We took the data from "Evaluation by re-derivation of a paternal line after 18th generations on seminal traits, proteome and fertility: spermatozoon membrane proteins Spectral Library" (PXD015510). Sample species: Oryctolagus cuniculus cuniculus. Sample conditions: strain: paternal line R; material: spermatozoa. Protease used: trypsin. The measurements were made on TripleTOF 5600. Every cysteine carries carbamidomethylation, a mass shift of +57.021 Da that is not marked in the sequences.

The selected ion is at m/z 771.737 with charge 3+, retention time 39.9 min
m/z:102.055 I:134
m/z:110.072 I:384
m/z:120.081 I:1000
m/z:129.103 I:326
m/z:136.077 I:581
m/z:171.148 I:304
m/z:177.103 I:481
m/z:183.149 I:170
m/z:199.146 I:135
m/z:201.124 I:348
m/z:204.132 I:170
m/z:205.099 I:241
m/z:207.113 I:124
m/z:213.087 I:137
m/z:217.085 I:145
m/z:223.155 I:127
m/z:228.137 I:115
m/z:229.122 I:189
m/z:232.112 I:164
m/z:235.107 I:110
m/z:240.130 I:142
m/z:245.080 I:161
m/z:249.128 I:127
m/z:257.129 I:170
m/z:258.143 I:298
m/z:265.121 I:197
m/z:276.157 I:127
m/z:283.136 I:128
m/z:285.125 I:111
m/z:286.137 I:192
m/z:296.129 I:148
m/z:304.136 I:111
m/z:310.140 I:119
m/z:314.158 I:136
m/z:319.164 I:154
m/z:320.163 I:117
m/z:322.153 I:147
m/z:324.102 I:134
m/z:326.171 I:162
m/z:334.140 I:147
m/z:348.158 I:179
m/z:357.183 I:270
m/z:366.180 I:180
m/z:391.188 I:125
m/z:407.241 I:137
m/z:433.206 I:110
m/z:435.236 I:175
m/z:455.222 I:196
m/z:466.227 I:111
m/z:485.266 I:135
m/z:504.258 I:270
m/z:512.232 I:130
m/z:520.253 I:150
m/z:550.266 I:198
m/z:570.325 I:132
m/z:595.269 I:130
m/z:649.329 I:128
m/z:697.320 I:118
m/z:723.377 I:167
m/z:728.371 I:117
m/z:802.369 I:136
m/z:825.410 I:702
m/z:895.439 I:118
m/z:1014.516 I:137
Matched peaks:
m/z 825.41: y7
m/z 136.08: immonium Y
m/z 110.07: immonium H
m/z 129.10: y1-H2O
m/z 171.15: a2
m/z 258.14: y2-H2O
m/z 504.26: y4
m/z 550.27: int PSHLD
m/z 366.18: int HLD
m/z 435.24: int LPSH
m/z 322.15: int PSH
m/z 199.15: b2
m/z 102.06: immonium E
m/z 276.16: y2
m/z 391.19: y3
m/z 728.37: y6
Sequence: VVTALENLEKDYLPSHLDEK
Posterior probability: 90%
Lower-ranked matches: none found
PTMs: none
Formula: C103H165N25O35
Matched intensity: 33%
Cleavages seen: 6 of 19
Protein: Izumo sperm-oocyte fusion 1 (IZUMO1, A0A5F9C4A8)
Position in protein: 29-48
Neutral mass: 2312.189 Da
Order not shown by the fragments: T3-L13, S15-H16, E19-K20